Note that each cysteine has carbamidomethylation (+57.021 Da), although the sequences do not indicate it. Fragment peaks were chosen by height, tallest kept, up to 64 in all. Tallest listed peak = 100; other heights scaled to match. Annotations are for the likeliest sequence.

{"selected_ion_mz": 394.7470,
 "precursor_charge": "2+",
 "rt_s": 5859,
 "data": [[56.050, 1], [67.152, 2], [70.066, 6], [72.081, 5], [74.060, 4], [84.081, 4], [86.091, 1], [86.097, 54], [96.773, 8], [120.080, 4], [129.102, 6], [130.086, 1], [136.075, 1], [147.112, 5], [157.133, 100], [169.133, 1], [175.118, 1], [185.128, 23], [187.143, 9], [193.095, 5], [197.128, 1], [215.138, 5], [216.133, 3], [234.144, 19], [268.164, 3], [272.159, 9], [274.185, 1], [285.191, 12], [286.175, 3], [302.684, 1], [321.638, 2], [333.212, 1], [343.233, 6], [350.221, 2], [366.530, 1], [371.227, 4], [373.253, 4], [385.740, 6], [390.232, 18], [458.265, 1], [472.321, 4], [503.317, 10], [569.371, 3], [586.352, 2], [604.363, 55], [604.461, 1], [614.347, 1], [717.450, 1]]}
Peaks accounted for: 147.112 y1 | 234.144 y2 | 333.212 y3 | 390.232 y4 | 503.317 y5 | 604.363 y6 | 302.684 y6^2 | 717.450 y7 | 185.128 b2 | 286.175 b3 | 129.102 y1-H2O | 130.086 y1-NH3 | 216.133 y2-H2O | 586.352 y6-H2O | 350.221 y7-H2O^2 | 268.164 b3-H2O | 157.133 a2 | 385.740 p-H2O^2 | 187.143 IT-CO internal | 197.128 IT-H2O internal | 215.138 IT internal | 272.159 TLG internal | 371.227 TLGV internal | 72.081 imm(V) | 74.060 imm(T) | 84.081 imm(K-NH3) | 86.097 imm(L/I)
Leading candidate: AITLGVSK
How sure: confident, 99%
Alternatives: none close
Mods: none; Elemental formula: C35H65N9O11; Matched intensity: 84%; Cleavages seen: 7 of 7; Residues the ladder does not order: none

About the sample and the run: The sample was digested using trypsin. MS/MS on Q Exactive, fragmentation by HCD.